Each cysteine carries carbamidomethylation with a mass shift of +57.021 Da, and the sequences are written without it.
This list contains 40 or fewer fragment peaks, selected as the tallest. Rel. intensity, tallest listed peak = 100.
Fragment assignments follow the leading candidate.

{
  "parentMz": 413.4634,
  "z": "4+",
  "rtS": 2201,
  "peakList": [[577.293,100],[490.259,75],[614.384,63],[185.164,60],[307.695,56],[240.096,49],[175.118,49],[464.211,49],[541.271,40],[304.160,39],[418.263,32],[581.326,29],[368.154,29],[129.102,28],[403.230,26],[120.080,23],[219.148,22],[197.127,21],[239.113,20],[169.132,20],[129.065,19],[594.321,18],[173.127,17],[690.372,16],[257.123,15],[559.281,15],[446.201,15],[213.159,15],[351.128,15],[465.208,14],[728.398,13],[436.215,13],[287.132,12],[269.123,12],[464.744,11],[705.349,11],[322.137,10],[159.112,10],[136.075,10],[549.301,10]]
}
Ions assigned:
| m/z | ion |
|---|---|
| 136.075 | imm. Y |
| 175.118 | y1 |
| 257.123 | internal-QQ |
| 287.132 | y2-NH3 |
| 304.160 | y2 |
| 403.230 | y3 |
| 436.215 | a4 |
| 446.201 | b4-H2O |
| 464.211 | b4 |
| 464.744 | y8-H2O^2+ |
| 490.259 | y4 |
| 549.301 | a5 |
| 559.281 | b5-H2O |
| 577.293 | b5 |
| 594.321 | y10^2+ |
| 690.372 | y6 |
| 705.349 | b6 |
Match: KYDGLQQQLSSVER
Assignment confidence: very high
Modified residues: none
Molecular formula: C70H115N21O25
Theoretical neutral mass: 1649.8373 Da
Error: -7.7 ppm
Intensity explained: 44%
From protein: Testis-expressed protein 9 (TEX9, Q8N6V9)
Organism: Homo sapiens
Neutral mass: 1649.824 Da
Residues the ladder does not order: K1-G4, L9-S10

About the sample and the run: The sample comes from Homo sapiens. Proteolytic enzyme: trypsin. The spectra were recorded with HCD fragmentation.